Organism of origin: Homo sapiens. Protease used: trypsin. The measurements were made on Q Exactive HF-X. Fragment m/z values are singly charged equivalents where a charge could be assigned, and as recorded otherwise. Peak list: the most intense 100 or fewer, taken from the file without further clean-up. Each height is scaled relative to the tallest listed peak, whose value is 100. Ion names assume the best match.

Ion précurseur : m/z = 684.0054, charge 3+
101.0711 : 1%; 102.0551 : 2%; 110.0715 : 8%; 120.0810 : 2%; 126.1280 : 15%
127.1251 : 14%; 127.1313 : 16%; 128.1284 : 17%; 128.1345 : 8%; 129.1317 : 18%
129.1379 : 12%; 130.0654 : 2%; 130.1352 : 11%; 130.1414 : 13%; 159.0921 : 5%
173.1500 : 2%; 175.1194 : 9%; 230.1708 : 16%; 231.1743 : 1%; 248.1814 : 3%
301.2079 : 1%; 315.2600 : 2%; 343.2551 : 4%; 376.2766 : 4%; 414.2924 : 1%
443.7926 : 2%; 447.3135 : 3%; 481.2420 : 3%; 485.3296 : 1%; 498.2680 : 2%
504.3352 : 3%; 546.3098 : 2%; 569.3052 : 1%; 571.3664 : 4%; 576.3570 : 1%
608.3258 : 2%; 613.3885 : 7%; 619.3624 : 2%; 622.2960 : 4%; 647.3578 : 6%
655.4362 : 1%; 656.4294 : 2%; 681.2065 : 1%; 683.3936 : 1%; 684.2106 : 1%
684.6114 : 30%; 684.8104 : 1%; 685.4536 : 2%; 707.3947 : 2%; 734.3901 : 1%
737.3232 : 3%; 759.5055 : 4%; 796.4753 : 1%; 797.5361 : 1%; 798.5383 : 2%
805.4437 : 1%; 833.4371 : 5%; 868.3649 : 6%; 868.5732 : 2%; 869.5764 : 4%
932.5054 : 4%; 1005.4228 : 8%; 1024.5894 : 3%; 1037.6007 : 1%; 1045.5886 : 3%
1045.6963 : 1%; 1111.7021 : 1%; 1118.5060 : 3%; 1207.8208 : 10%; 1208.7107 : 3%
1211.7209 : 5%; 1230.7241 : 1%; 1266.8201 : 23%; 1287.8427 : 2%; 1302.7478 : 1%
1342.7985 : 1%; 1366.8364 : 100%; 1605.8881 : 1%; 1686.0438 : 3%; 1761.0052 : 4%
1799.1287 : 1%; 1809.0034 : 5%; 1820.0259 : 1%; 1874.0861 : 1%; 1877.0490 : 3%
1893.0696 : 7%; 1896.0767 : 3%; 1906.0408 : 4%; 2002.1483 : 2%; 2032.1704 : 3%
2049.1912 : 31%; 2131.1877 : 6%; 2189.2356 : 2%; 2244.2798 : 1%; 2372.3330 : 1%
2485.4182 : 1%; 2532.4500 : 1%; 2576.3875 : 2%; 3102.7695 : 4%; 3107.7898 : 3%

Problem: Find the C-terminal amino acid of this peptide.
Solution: Arginine [R].

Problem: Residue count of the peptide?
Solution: Its length is 15 residues.

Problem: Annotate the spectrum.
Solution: immonium E at 102.0551 | immonium H at 110.0715 | immonium F at 120.0810 | reporter ion at 126.1280 | reporter ion at 127.1251 | reporter ion at 127.1313 | reporter ion at 128.1284 | reporter ion at 128.1345 | reporter ion at 129.1317 | reporter ion at 129.1379 | reporter ion at 130.1352 | reporter ion at 130.1414 | immonium W at 159.0921 | y1 at 175.1194 | tag ion at 230.1708 | tag ion 13C at 231.1743 | b3 at 546.3098 | a4 at 619.3624 | y5 at 622.2960 | b4 at 647.3578 | y6 at 737.3232 | a5 at 805.4437 | b5 at 833.4371 | y7 at 868.3649 | b6 at 932.5054 | y8 at 1005.4228 | b7 at 1045.5886 | y9 at 1118.5060

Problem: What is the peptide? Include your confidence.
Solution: (+229.16)-TTNTWVLHMDGENFR - 99%

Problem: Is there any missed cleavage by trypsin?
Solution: No site was missed.